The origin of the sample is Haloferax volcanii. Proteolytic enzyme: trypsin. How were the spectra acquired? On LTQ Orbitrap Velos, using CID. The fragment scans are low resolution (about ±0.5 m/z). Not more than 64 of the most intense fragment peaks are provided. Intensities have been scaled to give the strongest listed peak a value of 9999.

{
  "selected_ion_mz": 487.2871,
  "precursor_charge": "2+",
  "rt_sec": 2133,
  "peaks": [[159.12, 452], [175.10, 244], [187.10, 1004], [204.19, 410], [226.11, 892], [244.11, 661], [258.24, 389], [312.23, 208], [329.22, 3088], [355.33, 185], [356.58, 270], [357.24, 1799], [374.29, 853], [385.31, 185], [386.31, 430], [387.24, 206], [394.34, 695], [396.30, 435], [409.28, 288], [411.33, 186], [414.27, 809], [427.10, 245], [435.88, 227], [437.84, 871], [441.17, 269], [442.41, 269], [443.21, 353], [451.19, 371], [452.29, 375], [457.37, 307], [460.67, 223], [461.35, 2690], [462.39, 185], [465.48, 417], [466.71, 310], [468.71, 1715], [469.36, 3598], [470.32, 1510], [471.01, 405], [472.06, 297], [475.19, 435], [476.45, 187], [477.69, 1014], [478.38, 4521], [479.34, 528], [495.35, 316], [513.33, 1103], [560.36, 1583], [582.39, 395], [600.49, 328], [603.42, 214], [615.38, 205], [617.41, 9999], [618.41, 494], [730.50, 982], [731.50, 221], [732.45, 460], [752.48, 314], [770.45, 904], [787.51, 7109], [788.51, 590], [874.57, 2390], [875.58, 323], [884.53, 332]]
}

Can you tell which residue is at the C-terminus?
K = lysine.

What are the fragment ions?
mz,ion
204.19,y2 +GK
374.29,y4 +GL
461.35,y5 +S
560.36,y6 +V
617.41,y7 +G
730.50,y8 +L
787.51,y9 +G
394.34,y9^2
874.57,y10 +S
437.84,y10^2
187.10,b2 +VS
244.11,b3 +G
357.24,b4 +L
414.27,b5 +G
513.33,b6 +V
770.45,b9 +SGL
443.21,y5-H2O
226.11,b3-H2O
396.30,b5-H2O
495.35,b6-H2O
582.39,b7-H2O
752.48,b9-H2O
159.12,a2
329.22,a4
386.31,a5
478.38,prec-H2O^2
462.39,y5+i
618.41,y7+i
731.50,y8+i
788.51,y9+i
875.58,y10+i

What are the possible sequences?
1. VSGLGVSGLGK [0.99]

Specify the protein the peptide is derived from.
Uncharacterized protein (JK351_19775, A0A8T5CJA7), residues 30 to 40.

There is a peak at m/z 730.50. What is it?
m/z 730.50, ion y8, the last 8 residues (LGVSGLGK), charge 1+.